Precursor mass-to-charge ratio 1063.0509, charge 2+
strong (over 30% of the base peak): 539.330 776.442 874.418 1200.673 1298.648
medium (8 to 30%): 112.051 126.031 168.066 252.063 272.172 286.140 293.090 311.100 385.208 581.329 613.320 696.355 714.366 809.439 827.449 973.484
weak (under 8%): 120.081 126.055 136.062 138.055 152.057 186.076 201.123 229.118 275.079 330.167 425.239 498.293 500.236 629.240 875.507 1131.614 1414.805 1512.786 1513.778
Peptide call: DLGVDLTLPEVVPAS[Phospho]PGIPR
Match confidence: high, 99%
Modified residues: phosphorylation on S15 | Elemental formula: C92H154N23O32P | Theoretical neutral mass: 2124.0868 Da | Precursor mass error: +0.2 ppm | Cleavages seen: 11 of 19 | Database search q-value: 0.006 | Stretches of unproven order: D1-L2, P9-V11, P13-S15, P16-I18, P19-R20
Labelled peaks: 272.172 = y2 +PR, 539.330 = y5 +PGI, 874.418 = y8 +PAS[Phospho], 973.484 = y9 +V, 1298.648 = y12 +PEV, 1512.786 = y14 +TL, 229.118 = b2 +DL, 286.140 = b3 +G, 385.208 = b4 +V, 500.236 = b5 +D, 613.320 = b6 +L, 714.366 = b7 +T, 827.449 = b8 +L, 776.442 = y8-H3PO4, 875.507 = y9-H3PO4, 1200.673 = y12-H3PO4, 1414.805 = y14-H3PO4, 696.355 = b7-H2O, 809.439 = b8-H2O, 201.123 = a2, 330.167 = int(DLT), 425.239 = int(PEVV), 1513.778 = y14 M+1

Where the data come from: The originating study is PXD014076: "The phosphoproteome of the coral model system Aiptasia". Derived from Exaiptasia diaphana. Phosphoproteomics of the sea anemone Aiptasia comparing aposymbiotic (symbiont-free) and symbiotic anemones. Conditions of this sample: material: whole anemones; extract: TiO2 phosphopeptide enrichment after high pH fractionation. The enzyme used for digestion was trypsin. The software merged each recognised isotope cluster into one peak at charge 1.